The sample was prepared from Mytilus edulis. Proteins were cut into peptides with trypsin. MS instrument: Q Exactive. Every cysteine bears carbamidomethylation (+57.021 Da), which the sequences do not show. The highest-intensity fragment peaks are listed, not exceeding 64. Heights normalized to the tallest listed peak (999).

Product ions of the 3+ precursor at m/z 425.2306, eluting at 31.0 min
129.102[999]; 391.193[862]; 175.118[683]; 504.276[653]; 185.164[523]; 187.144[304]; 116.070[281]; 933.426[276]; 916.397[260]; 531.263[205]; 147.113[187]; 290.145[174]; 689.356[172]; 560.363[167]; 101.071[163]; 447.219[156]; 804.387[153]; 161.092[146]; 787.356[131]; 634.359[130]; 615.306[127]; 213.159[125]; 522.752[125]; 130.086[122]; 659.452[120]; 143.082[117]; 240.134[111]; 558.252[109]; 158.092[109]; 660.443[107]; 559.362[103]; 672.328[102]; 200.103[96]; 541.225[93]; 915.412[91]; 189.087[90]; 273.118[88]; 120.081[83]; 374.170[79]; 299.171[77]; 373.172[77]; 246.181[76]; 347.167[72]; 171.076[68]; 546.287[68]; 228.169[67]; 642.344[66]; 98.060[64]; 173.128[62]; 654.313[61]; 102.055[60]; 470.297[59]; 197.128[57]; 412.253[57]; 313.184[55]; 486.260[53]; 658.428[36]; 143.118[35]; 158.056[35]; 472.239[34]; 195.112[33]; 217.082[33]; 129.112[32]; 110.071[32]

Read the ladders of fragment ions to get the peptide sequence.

The precursor has m/z 425.2306 and charge 3+, which gives a neutral mass of 1272.670 Da.

Reading from the C-terminal end, the y series starts at water plus a proton (19.018):
y1 175.118: +156.100 = R
y2 290.145: +115.027 = D
y3 391.193: +101.048 = T
y4 504.276: +113.083 = L/I
y6 689.356: +185.080 = perhaps A + N, or G + Q (order unknown)
y7 804.387: +115.031 = D
y8 933.426: +129.039 = E
Going from the last y ion to the whole peptide (MH+): 340.25 = a gap (residues unknown)

Reading the b ions from the N-terminus, with a proton (1.007) as the start:
b2 213.159: +212.152 = perhaps L/I + V (order unknown)
b4 470.297: +257.138 = perhaps E + K, or R + T (order unknown)
b6 642.344: +172.047 = perhaps D + G (order unknown)

b 213.159 plus y 933.426 differs from the neutral mass plus two protons by 128.10 = K
b 642.344 plus y 689.356 differs from the neutral mass plus two protons by 57.02 = G
b 642.344 plus y 504.276 differs from the neutral mass plus two protons by 128.06 = Q

Reading, N- to C-terminus: [gap 212.152]KEDGQLTDR (unresolved stretches are given as masses). Mass does not tell L from I, so L stands for either.

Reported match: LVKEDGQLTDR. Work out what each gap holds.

Gap 212.152 -> LV (212.152)
Whole peptide: calculated 1272.667 Da, measured 1272.670.

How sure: confident
Explained peaks: y1+ 175.118, y2+ 290.145, y3+ 391.193, y4+ 504.276, y6+ 689.356, y7+ 804.387, y8+ 933.426, y9++ 531.263, b2+ 213.159, b4+ 470.297, b6+ 642.344, y1-NH3+ 158.092, y2-NH3+ 273.118, y3-NH3+ 374.170, y5-NH3+ 615.306, y6-NH3+ 672.328, y7-NH3+ 787.356, y8-H2O+ 915.412, y8-NH3+ 916.397, y9-NH3++ 522.752, a2+ 185.164, int TD-CO 189.087, int TD 217.082, int VK 228.169, int GQL 299.171, int KED 373.172, int VKED 472.239, imm Q 101.071, imm E 102.055, imm R 129.112